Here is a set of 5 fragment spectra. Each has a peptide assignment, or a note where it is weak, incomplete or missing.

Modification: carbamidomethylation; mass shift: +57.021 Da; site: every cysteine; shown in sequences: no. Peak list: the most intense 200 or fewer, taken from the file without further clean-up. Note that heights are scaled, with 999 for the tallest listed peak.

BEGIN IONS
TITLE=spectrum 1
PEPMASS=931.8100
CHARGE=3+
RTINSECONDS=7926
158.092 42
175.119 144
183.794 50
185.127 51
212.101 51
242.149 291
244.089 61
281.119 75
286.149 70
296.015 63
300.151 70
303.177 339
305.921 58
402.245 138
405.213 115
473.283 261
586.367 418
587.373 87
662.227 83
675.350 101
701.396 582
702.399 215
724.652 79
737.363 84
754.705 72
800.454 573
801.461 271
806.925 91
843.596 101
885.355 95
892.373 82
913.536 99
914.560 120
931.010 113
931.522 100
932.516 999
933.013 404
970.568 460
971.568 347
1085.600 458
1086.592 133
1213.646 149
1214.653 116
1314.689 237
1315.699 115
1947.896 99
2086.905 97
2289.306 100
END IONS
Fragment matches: y1 +R at 175.119 | y3 +GA at 303.177 | y4 +V at 402.245 | y5 +A at 473.283 | y6 +L at 586.367 | y7 +D at 701.396 | y8 +V at 800.454 | y9 +L at 913.536 | y10 +G at 970.568 | y11 +D at 1085.600 | y12 +Q at 1213.646 | y13 +T at 1314.689 | b2 +LQ at 242.149 | b3 +Y at 405.213 | b6 +FGQ at 737.363 | y1-17 at 158.092 | y3-17 at 286.149 | internal-AL at 185.127 | y6 M+1 at 587.373 | y7 M+1 at 702.399 | y8 M+1 at 801.461 | y10 M+1 at 971.568 | y12 M+1 at 1214.653 | y13 M+1 at 1315.699
Top hit: LQYFGQALSGGQDLTQDGLVDLAVGAR at M+1
P(correct): 0.75
Alternative assignments: LQYFGQALSGGQ(+0.98)DLTQDGLVDLAVGAR (0.10)
Source protein: Integrin alpha-X (ITGAX, P20702)

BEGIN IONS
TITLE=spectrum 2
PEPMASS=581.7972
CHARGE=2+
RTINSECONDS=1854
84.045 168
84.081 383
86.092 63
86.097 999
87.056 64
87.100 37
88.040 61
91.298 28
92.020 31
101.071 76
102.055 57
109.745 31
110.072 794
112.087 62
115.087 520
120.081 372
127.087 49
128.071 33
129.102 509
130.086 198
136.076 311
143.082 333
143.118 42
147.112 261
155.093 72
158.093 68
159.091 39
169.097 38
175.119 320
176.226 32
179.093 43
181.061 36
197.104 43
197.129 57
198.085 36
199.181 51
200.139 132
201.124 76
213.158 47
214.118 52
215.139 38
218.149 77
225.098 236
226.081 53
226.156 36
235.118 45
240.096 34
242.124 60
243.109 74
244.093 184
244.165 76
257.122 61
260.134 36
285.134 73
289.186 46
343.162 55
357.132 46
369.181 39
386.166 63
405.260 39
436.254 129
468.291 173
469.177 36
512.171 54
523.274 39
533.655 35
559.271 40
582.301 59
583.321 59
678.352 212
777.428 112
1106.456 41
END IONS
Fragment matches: y1 +K at 147.112 | y2 +A at 218.149 | y3 +A at 289.186 | y4 +F at 436.254 | y6 +NQ at 678.352 | y7 +V at 777.428 | b1 +(+43.01)-V at 143.082 | b2 +N at 257.122 | b3 +E at 386.166 | y1-18 at 129.102 | y1-17 at 130.086 | y2-18 at 200.139 | y2-17 at 201.124 | b2-17 at 240.096 | a1 at 115.087 | internal-NEV at 343.162 | immonium E-18 at 84.045 | immonium K-17 at 84.081 | immonium N at 87.056 | immonium Q at 101.071 | immonium E at 102.055 | immonium F at 120.081
Top hit: (+43.01)-VNEVNQFAAK
P(correct): 0.99
Alternative assignments: none
Modifications: carbamylation on the N-terminus | Share of listed intensity explained: 44% | Source protein: Spectrin alpha chain, non-erythrocytic 1 (SPTAN1, Q13813)

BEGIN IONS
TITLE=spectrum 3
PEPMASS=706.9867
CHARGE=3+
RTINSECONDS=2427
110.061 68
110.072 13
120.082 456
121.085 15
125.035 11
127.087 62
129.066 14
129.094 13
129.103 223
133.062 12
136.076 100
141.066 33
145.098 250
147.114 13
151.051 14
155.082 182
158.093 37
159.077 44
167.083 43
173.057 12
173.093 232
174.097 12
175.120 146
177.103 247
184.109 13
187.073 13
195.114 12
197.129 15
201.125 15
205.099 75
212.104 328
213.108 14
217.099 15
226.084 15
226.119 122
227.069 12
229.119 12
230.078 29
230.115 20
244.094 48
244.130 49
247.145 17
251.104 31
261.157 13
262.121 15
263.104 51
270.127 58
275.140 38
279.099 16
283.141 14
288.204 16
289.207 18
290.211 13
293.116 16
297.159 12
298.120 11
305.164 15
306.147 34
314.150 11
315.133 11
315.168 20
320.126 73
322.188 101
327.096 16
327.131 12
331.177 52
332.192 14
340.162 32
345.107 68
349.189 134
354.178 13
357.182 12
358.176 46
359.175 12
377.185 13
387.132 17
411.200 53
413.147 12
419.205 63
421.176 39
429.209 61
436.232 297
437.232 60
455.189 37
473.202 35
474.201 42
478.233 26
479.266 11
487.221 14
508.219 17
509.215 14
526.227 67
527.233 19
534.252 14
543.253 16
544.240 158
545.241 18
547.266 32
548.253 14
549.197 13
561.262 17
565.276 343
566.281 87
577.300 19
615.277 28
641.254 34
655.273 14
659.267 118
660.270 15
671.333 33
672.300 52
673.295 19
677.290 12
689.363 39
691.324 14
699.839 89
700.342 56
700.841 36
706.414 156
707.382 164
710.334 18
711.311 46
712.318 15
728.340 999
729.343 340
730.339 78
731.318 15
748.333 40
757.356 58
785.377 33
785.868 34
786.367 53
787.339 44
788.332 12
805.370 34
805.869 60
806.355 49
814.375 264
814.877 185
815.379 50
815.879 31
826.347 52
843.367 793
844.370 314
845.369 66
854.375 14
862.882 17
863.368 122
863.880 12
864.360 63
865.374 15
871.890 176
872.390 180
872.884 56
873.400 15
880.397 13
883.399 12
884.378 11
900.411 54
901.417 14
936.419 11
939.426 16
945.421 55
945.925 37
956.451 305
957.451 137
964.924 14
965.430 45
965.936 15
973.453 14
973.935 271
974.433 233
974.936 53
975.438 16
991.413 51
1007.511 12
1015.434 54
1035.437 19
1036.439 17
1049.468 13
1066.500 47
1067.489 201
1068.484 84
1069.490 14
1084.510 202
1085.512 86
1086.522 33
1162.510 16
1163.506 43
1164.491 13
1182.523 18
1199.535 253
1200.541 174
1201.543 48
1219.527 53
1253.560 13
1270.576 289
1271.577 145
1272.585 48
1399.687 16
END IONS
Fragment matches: y1 +R at 175.120 | y2 +F at 322.188 | y3 +N at 436.232 | y4 +E at 565.276 | y4^2+ at 283.141 | y5 +Y at 728.340 | y6 +D at 843.367 | y7 +L at 956.451 | y8 +Q at 1084.510 | y9 +D at 1199.535 | y10 +A at 1270.576 | y11^2+ +K at 699.839 | y12^2+ +N(+0.98) at 757.356 | y13^2+ +G at 785.868 | y14^2+ +G at 814.375 | y15^2+ +D at 871.890 | y16^2+ +F at 945.421 | y17^2+ +G at 973.935 | b2 +AT at 173.093 | b3 +G at 230.115 | b4 +F at 377.185 | b11 at 1035.437 | b12 +Q at 1163.506 | y1-17 at 158.093 | y2-17 at 305.164 | y3-17 at 419.205 | y4-18 at 547.266 | y4-17 at 548.253 | y5-18 at 710.334 | y5-17 at 711.311 | y6-17 at 826.347 | y7-17 at 939.426 | y8-18 at 1066.500 | y8-17 at 1067.489 | y9-17 at 1182.523 | y10-17 at 1253.560 | y11-17^2+ at 691.324 | y14-18^2+ at 805.370 | y14-17^2+ at 805.869 | y15-18^2+ at 862.882 | y15-17^2+ at 863.368 | y16-18^2+ at 936.419 | y17-18^2+ at 964.924 | b2-18 at 155.082 | b3-18 at 212.104 | b4-18 at 359.175 | b5-18 at 474.201 | b11-18^2+ at 509.215 | a2 at 145.098 | a4 at 349.189 | internal-TG-18 at 141.066 | internal-TG at 159.077 | internal-DG at 173.057 | internal-GF-28 at 177.103 | internal-AD at 187.073 | internal-LD-28 at 201.125 | internal-GF at 205.099 | internal-LD at 229.119 | internal-DGG at 230.078 | internal-DQ at 244.094 | internal-N(+0.98)K at 244.130 | internal-DY-28 at 251.104 | internal-NF at 262.121 | internal-FD at 263.104 | internal-DY at 279.099 | internal-YE at 293.116 | internal-TGF at 306.147 | internal-ADQ at 315.133 | internal-N(+0.98)KA at 315.168 | internal-GFD at 320.126 | internal-DGGN(+0.98) at 345.107 | internal-GGN(+0.98)K at 358.176 | internal-TGFD at 421.176 | immonium F at 120.082 | immonium Y at 136.076 | immonium F M+1 at 121.085 | b2 M+1 at 174.097 | b3-18 M+1 at 213.108 | y3 M+1 at 437.232 | y4 M+1 at 566.281 | y11^2+ M+1 at 700.342 | y11^2+ M+2 at 700.841 | y5-17 M+1 at 712.318 | y5 M+1 at 729.343 | y5 M+2 at 730.339 | y13^2+ M+1 at 786.367 | y14^2+ M+1 at 814.877 | y14^2+ M+2 at 815.379 | y14^2+ M+3 at 815.879 | y6 M+1 at 844.370 | y6 M+2 at 845.369 | y15^2+ M+1 at 872.390 | y16^2+ M+1 at 945.925 | y7 M+1 at 957.451 | y17^2+ M+1 at 974.433 | y17^2+ M+2 at 974.936 | y17^2+ M+3 at 975.438 | b11 M+1 at 1036.439 | y8-17 M+1 at 1068.484 | y8-17 M+2 at 1069.490 | y8 M+1 at 1085.512 | y8 M+2 at 1086.522 | y9 M+1 at 1200.541 | y9 M+2 at 1201.543 | y10 M+1 at 1271.577 | y10 M+2 at 1272.585
Top hit: ATGFDGGN(+0.98)KADQLDYENFR
P(correct): 0.99
Alternative assignments: none
Modifications: deamidation on N8 | Share of listed intensity explained: 78% | Source protein: THO complex subunit 2 (THOC2, Q8NI27)

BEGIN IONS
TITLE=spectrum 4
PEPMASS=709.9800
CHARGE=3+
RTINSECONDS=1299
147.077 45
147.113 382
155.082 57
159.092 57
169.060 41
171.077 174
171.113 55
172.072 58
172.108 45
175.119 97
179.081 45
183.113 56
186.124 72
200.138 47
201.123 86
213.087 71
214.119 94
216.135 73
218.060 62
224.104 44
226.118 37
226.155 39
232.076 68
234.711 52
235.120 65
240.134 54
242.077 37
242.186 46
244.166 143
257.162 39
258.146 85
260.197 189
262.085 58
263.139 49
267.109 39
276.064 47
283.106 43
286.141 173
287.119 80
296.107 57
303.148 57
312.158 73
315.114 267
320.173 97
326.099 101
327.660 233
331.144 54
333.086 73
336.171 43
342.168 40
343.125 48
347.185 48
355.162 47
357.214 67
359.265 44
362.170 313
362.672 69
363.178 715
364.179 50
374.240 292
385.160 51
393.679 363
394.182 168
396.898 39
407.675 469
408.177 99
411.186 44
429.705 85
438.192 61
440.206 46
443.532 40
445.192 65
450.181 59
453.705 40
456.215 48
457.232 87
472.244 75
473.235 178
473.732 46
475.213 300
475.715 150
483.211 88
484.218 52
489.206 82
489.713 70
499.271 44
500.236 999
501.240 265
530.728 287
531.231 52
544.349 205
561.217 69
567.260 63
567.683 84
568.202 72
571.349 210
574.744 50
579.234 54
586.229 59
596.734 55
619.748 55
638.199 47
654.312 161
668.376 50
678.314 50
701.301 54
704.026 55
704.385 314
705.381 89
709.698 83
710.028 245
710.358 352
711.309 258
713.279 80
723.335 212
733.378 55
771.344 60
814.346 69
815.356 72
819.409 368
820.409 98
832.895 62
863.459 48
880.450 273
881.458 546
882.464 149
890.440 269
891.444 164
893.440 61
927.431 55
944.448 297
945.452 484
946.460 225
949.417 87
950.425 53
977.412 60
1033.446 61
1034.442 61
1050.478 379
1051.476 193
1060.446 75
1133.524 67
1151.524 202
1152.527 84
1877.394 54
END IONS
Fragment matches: y1 +K at 147.113 | y2 +L at 260.197 | y3 +N at 374.240 | y4^2+ +L at 244.166 | y5 +G at 544.349 | y6 +C at 704.385 | y7 +D at 819.409 | y8 +A at 890.440 | y9 +C at 1050.478 | y10 +T at 1151.524 | b2 +(+43.01)-YR at 363.178 | b3 +H at 500.236 | b5 +PG at 654.312 | b5^2+ at 327.660 | b6 +C at 814.346 | b6^2+ at 407.675 | b7 +Y at 977.412 | b7^2+ at 489.206 | b9^2+ +TC at 619.748 | y2-18 at 242.186 | y3-17 at 357.214 | y9-17 at 1033.446 | y10-18 at 1133.524 | y10-18^2+ at 567.260 | b3-17 at 483.211 | b8-18 at 1060.446 | b8-18^2+ at 530.728 | a1 at 179.081 | a3 at 472.244 | a7 at 949.417 | internal-PG at 155.082 | internal-GL at 171.113 | internal-GC at 218.060 | internal-CA at 232.076 | internal-HP at 235.120 | internal-TC at 262.085 | internal-DC at 276.064 | internal-PGC at 315.114 | internal-CGL at 331.144 | internal-DCG at 333.086 | b2 M+1 at 364.179 | b6^2+ M+1 at 408.177 | b3-17 M+1 at 484.218 | b7^2+ M+1 at 489.713 | b3 M+1 at 501.240 | b8-18^2+ M+1 at 531.231 | b6 M+1 at 815.356 | y7 M+1 at 820.409 | y8 M+1 at 891.444 | a7 M+1 at 950.425 | y9-17 M+1 at 1034.442 | y9 M+1 at 1051.476 | y10 M+1 at 1152.527
Top hit: (+43.01)-YRHPGCYTCADCGLNLK
P(correct): 0.99
Alternative assignments: none
Modifications: carbamylation on the N-terminus | Share of listed intensity explained: 48% | Source protein: PDZ and LIM domain protein 2 (PDLIM2, Q96JY6)

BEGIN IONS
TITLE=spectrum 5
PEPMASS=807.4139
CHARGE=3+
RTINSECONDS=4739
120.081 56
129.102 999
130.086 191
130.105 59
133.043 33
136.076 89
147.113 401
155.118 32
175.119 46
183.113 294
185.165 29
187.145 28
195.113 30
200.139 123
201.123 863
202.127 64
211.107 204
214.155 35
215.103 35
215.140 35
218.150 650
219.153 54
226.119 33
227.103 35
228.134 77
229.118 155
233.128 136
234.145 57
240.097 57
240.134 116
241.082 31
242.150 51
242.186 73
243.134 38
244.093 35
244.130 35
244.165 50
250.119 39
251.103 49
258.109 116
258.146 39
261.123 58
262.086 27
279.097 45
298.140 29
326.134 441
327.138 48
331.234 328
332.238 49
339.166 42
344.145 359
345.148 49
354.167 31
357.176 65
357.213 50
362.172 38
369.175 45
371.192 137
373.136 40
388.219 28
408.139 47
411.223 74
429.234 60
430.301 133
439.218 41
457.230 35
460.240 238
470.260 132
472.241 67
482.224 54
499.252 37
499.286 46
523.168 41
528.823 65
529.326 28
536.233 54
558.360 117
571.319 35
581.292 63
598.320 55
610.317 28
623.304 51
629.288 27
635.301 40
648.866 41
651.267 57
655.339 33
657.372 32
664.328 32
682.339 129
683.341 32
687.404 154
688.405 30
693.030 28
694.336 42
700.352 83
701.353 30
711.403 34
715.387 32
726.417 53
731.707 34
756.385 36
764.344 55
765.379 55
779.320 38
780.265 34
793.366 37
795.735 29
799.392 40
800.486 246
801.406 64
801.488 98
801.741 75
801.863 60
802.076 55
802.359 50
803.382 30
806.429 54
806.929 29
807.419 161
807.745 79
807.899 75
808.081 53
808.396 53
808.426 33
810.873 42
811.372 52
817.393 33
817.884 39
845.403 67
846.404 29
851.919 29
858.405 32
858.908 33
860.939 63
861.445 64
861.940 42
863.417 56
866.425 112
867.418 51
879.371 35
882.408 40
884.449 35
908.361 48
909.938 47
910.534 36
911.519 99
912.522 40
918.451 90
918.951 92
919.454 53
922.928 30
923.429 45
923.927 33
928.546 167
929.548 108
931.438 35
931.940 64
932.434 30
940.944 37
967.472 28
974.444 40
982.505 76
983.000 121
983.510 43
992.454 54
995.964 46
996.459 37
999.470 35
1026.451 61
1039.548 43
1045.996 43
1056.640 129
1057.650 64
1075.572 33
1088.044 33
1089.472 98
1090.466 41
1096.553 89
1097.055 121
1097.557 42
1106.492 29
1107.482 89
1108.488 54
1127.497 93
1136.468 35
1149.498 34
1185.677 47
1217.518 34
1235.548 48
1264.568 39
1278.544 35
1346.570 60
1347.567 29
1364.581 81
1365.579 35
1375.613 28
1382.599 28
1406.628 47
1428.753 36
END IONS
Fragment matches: y1 +K at 147.113 | y2 +A at 218.150 | y3 +I at 331.234 | y4 +V at 430.301 | y5 +Q at 558.360 | y6 +E at 687.404 | y7 +L at 800.486 | y8 +Q at 928.546 | y9 +K at 1056.640 | y9^2+ at 528.823 | y10 +Q(+0.98) at 1185.677 | y11^2+ +Q at 657.372 | y14^2+ +YED at 860.939 | y15^2+ +D at 918.451 | y16^2+ +K at 982.505 | y17^3+ +L at 693.030 | y18^2+ +D at 1096.553 | b2 +EV at 229.118 | b3 +D at 344.145 | b4 +L at 457.230 | b6 +KD at 700.352 | b7 +Y at 863.417 | b8 +E at 992.454 | b9 +D at 1107.482 | b10 +Q at 1235.548 | b11 +Q(+0.98) at 1364.581 | b13^2+ +KQ at 810.873 | b15^2+ +LE at 931.940 | b16^2+ +Q at 995.964 | y1-18 at 129.102 | y1-17 at 130.086 | y2-18 at 200.139 | y8-18 at 910.534 | y8-17 at 911.519 | y11-17^2+ at 648.866 | y15-17^2+ at 909.938 | y18-17^2+ at 1088.044 | b2-18 at 211.107 | b3-18 at 326.134 | b4-18 at 439.218 | b6-18 at 682.339 | b7-18 at 845.403 | b8-18 at 974.444 | b9-18 at 1089.472 | b11-18 at 1346.570 | b13-18^2+ at 801.863 | b14-18^2+ at 858.405 | b15-18^2+ at 922.928 | b15-17^2+ at 923.429 | a2 at 201.123 | a4 at 429.234 | prec-18^3+ at 801.406 | internal-QL-28 at 214.155 | internal-VD at 215.103 | internal-LE-28 at 215.140 | internal-QV at 228.134 | internal-QL at 242.150 | internal-LK at 242.186 | internal-LE at 243.134 | internal-DQ at 244.093 | internal-KD at 244.130 | internal-DY-28 at 251.103 | internal-QQ(+0.98) at 258.109 | internal-Q(+0.98)K at 258.146 | internal-DY at 279.097 | internal-EQV-18 at 339.166 | internal-EQV at 357.176 | internal-DLK at 357.213 | internal-QLE at 371.192 | internal-EDQ at 373.136 | internal-DYE at 408.139 | internal-LEQV at 470.260 | internal-DLKD at 472.241 | internal-QLEQ at 499.252 | internal-Q(+0.98)KQL at 499.286 | internal-DYED at 523.168 | internal-KDYE at 536.233 | immonium Y at 136.076 | y1-18 M+1 at 130.105 | a2 M+1 at 202.127 | y2 M+1 at 219.153 | b3-18 M+1 at 327.138 | y3 M+1 at 332.238 | b3 M+1 at 345.148 | y9^2+ M+1 at 529.326 | b6-18 M+1 at 683.341 | y6 M+1 at 688.405 | b6 M+1 at 701.353 | y7 M+1 at 801.488 | prec-18^3+ M+1 at 801.741 | prec-18^3+ M+2 at 802.076 | b13-18^2+ M+1 at 802.359 | b13^2+ M+1 at 811.372 | b7-18 M+1 at 846.404 | b14-18^2+ M+1 at 858.908 | y14^2+ M+1 at 861.445 | y14^2+ M+2 at 861.940 | y8-17 M+1 at 912.522 | y15^2+ M+1 at 918.951 | y15^2+ M+2 at 919.454 | b15-17^2+ M+1 at 923.927 | y8 M+1 at 929.548 | b15^2+ M+1 at 932.434 | y16^2+ M+1 at 983.000 | y16^2+ M+2 at 983.510 | b16^2+ M+1 at 996.459 | y9 M+1 at 1057.650 | b9-18 M+1 at 1090.466 | y18^2+ M+1 at 1097.055 | y18^2+ M+2 at 1097.557 | b9 M+1 at 1108.488 | b11-18 M+1 at 1347.567 | b11 M+1 at 1365.579
Top hit: EVDLKDYEDQQ(+0.98)KQLEQVIAK
P(correct): 0.95
Alternative assignments: none
Modifications: deamidation on Q11 | Share of listed intensity explained: 72% | Source protein: Fibrinogen alpha chain (FGA, P02671)

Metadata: In terms of species, the sample is from Homo sapiens. Proteolysis: trypsin. Precursors were fragmented using HCD.